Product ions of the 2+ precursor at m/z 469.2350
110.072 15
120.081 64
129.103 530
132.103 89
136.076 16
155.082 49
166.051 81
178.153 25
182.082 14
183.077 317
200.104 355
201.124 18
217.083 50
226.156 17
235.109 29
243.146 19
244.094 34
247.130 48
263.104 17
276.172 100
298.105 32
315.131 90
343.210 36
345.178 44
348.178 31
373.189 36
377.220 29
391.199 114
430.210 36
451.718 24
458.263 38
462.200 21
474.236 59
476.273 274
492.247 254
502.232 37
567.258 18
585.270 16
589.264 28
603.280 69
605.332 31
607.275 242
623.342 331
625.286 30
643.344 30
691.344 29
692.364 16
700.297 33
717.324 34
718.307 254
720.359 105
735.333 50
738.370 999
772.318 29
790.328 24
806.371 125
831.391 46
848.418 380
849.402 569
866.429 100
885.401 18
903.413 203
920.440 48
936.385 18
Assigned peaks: y1 (132.103), y2 (247.130), y3 (348.178), y4 (476.273), y5 (623.342), y6 (738.370), y7 (866.429), b2 (200.104), b3 (315.131), b4 (462.200), b6 (691.344), b7 (806.371), y4-H2O (458.263), y5-H2O (605.332), y6-H2O (720.359), y7-H2O (848.418), y7-NH3 (849.402), b2-NH3 (183.077), b3-NH3 (298.105), internal TD (217.083), internal DF-CO (235.109), internal QD (244.094), internal DF (263.104), internal FK (276.172), internal KTD (345.178), internal FKT (377.220), internal DFK (391.199), internal DFKT (492.247), immonium F (120.081)
Best candidate: AQDFKTDL
Probability: 99%
PTMs: none
Formula: C41H64N10O15
Matched intensity: 68%
Backbone bonds with an ion: 7 of 7
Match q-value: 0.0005
Precursor neutral mass: 936.455 Da

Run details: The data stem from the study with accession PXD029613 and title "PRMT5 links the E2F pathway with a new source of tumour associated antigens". The sample derives from Homo sapiens. Sample details: strain: HCT116; material: colon cancer cells. The analysis was done without digesting the sample with a protease. Instrument = Orbitrap Fusion Lumos.